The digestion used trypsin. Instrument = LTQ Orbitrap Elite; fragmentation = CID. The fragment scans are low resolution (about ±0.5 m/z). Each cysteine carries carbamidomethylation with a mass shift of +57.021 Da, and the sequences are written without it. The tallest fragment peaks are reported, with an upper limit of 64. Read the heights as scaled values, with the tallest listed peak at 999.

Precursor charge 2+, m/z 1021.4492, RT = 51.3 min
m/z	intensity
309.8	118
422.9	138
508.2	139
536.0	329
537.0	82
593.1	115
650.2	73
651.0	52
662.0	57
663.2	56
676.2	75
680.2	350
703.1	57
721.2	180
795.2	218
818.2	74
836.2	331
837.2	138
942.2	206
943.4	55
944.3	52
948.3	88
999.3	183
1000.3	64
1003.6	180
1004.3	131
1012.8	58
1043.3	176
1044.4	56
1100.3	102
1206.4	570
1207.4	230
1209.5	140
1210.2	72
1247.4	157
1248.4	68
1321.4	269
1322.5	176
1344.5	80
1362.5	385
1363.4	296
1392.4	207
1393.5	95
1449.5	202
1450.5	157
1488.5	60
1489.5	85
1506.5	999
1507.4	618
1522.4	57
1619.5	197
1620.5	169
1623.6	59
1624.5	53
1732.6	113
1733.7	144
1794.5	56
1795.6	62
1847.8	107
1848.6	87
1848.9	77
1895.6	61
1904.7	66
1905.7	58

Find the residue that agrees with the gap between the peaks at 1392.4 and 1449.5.
The peaks are 57.1 apart, matching glycine (G) with residue mass 57.0.

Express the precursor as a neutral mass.
Computed: 2040.884 Da. Method: (m/z − 1.00728) × 2.

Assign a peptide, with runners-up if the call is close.
HGDLIGGADYTFDCTGNTK (99%)

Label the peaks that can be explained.
309.8 (b3+), 422.9 (b4+), 508.2 (a5+), 536.0 (b5+), 537.0 (b5+ isotope), 593.1 (b6+), 650.2 (b7+), 662.0 (y6-H2O+), 680.2 (y6+), 703.1 (b8-H2O+), 721.2 (b8+), 795.2 (y7+), 818.2 (b9-H2O+), 836.2 (b9+), 837.2 (b9+ isotope), 942.2 (y8+), 943.4 (y8+ isotope), 948.3 (b18++), 999.3 (b10+), 1000.3 (b10+ isotope), 1043.3 (y9+), 1044.4 (y9+ isotope), 1100.3 (b11+), 1206.4 (y10+), 1207.4 (y10+ isotope), 1247.4 (b12+), 1248.4 (b12+ isotope), 1321.4 (y11+), 1322.5 (y11+ isotope), 1344.5 (b13-H2O+), 1362.5 (b13+), 1363.4 (b13+ isotope), 1392.4 (y12+), 1393.5 (y12+ isotope), 1449.5 (y13+), 1450.5 (y13+ isotope), 1488.5 (y14-H2O+), 1489.5 (y14-NH3+), 1506.5 (y14+), 1507.4 (y14+ isotope), 1522.4 (b14+), 1619.5 (y15+), 1620.5 (y15+ isotope), 1623.6 (b15+), 1624.5 (b15+ isotope), 1732.6 (y16+), 1733.7 (y16+ isotope), 1794.5 (b17+), 1795.6 (b17+ isotope), 1847.8 (y17+), 1848.6 (y17+ isotope), 1895.6 (b18+), 1904.7 (y18+), 1905.7 (y18+ isotope)

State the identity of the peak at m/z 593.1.
The ion at m/z 593.1 is b6+, corresponding to the first 6 residues (HGDLIG), charge 1+.